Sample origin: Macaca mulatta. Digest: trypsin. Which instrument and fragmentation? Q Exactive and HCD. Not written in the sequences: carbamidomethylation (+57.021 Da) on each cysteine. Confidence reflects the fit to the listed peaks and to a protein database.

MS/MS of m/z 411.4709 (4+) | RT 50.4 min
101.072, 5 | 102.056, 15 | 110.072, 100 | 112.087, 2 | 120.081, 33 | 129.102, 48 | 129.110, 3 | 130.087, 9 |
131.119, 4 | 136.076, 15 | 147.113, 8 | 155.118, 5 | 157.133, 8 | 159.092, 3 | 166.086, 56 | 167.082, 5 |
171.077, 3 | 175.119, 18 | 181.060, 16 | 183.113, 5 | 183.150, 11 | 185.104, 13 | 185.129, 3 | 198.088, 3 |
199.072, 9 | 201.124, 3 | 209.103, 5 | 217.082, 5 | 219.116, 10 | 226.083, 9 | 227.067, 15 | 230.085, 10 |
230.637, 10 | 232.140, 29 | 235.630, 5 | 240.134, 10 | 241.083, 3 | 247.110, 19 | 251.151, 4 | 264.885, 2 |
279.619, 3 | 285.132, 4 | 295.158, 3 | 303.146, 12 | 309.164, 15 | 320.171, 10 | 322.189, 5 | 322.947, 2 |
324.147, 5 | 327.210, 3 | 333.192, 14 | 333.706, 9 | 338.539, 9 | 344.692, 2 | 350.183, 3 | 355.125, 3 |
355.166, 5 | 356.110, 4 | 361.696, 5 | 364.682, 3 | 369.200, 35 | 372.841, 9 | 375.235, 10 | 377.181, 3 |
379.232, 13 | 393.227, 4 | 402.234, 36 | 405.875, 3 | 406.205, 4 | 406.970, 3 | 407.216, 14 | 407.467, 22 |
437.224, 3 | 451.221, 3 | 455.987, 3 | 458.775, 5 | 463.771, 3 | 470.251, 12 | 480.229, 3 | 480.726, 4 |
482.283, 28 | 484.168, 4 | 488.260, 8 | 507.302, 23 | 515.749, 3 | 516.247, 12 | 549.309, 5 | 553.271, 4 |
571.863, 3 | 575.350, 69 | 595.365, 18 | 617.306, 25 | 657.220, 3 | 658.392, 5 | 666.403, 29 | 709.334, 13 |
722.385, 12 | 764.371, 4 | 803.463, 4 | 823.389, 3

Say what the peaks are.
175.12 (y1 +R) | 232.14 (y2 +G) | 369.20 (y3 +H) | 185.10 (y3^2) | 482.28 (y4 +L) | 595.37 (y5 +L) | 666.40 (y6 +A) | 333.71 (y6^2) | 803.46 (y7 +H) | 402.23 (y7^2) | 458.78 (y8^2 +L) | 507.30 (y9^2 +P) | 338.54 (y9^3) | 226.08 (b2-H2O) | 227.07 (b2-NH3) | 355.13 (b3-H2O) | 356.11 (b3-NH3) | 484.17 (b4-H2O) | 355.17 (b6-H2O^2) | 823.39 (b7-NH3) | 480.23 (b8-H2O^2) | 480.73 (b8-NH3^2) | 515.75 (b9-H2O^2) | 516.25 (b9-NH3^2) | 101.07 (a1) | 406.97 (parent-H2O^4) | 407.22 (parent-NH3^4) | 322.19 (LHA internal) | 102.06 (imm. E) | 110.07 (imm. H) | 112.09 (imm. R-NH3) | 407.47 (parent-NH3^4 iso1)

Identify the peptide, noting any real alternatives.
1. QDEEKPLHALLHGR, probability 99%

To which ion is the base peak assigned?
The m/z 110.072 peak is imm. H, meaning the immonium ion of histidine.

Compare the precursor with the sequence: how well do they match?
The theoretical m/z is 411.4720, which gives an error of -2.6 ppm.

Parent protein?
Insulin-like growth factor-binding protein 5 (IGFBP5, F6YKJ0), residues 84 to 97.